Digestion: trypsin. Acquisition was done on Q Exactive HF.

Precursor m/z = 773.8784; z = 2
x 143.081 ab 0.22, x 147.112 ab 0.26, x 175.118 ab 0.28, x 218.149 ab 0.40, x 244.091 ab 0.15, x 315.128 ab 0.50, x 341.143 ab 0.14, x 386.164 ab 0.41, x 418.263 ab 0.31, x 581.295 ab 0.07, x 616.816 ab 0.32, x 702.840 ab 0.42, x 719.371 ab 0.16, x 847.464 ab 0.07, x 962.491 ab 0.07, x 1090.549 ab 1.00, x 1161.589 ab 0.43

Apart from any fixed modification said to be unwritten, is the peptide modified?
No, none.

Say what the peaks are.
y10 1090.549
b4 315.128
y11 1161.589
y14 2+ 702.840
b5 386.164
y2 218.149
y12 2+ 616.816
y4 418.263
y1 147.112
b2 143.081
y6 719.371
int. AGD 244.091
y7 847.464
y8 962.491
y11 2+ 581.295

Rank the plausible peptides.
{"AAGDAAGADKWDSLAK": 0.99}

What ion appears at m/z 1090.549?
Ion: y10. m/z: 1090.549. Corresponds to the last 10 residues (GADKWDSLAK), charge 1+.